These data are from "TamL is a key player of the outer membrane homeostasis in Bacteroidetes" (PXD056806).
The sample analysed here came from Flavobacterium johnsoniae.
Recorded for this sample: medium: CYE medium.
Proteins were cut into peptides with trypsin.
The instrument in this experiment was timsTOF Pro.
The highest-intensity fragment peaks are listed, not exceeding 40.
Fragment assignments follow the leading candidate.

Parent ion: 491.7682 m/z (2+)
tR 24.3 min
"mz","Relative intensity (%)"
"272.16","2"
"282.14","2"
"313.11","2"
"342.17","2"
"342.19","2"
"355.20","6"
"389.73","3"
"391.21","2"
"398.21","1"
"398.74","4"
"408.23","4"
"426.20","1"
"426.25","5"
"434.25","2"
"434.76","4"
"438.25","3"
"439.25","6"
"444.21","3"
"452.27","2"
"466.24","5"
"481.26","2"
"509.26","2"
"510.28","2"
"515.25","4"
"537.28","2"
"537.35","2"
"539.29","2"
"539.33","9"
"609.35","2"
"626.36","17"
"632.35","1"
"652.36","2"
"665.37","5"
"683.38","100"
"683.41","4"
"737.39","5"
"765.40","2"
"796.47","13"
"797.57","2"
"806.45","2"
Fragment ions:
a3: 272.16
b3-H2O: 282.14
y7^2: 342.19
y3: 355.20
y8-H2O^2: 389.73
y8^2: 398.74
y4-H2O: 408.23
b5-H2O: 426.20
y4: 426.25
y9^2: 434.25
b5: 444.21
b6-H2O: 539.29
y5: 539.33
y6: 626.36
y7-H2O: 665.37
y7: 683.38
y8: 796.47
Call: DALGSIAHAK, high, 99%
Theoretical neutral mass: 981.5243 Da
Mass error: -2.5 ppm
Share of listed intensity explained: 75%
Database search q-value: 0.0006
From protein: Argininosuccinate lyase (argH, A0A1J7BQQ0)
Residues: 33-42
Protein's organism: Flavobacterium johnsoniae
Termini: one end was not made by the enzyme